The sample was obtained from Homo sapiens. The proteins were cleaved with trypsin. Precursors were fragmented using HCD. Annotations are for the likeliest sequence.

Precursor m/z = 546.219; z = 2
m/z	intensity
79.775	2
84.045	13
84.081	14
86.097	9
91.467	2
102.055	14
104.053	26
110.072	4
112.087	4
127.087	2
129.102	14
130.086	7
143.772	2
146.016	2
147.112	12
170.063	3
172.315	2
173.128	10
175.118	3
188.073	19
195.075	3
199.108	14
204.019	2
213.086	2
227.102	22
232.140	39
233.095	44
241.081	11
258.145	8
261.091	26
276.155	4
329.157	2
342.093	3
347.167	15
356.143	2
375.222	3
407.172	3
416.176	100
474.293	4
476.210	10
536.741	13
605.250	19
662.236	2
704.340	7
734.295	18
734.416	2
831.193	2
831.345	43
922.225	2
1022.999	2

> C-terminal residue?
R (arginine).

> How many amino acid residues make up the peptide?
9 residues long.

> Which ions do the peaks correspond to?
175.118: y1+; 232.140: y2+; 347.167: y3+; 476.210: y4+; 605.250: y5+; 734.295: y6+; 831.345: y7+; 416.176: y7++; 261.091: b2+; 329.157: y3-H2O+; 407.172: y7-H2O++; 233.095: a2+; 199.108: int(EP-CO); 227.102: int(EP); 356.143: int(EPE); 84.045: imm E-H2O; 102.055: imm E; 104.053: imm M; 112.087: imm R-NH3

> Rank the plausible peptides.
1) MEPEEEN(deam)GR 0.99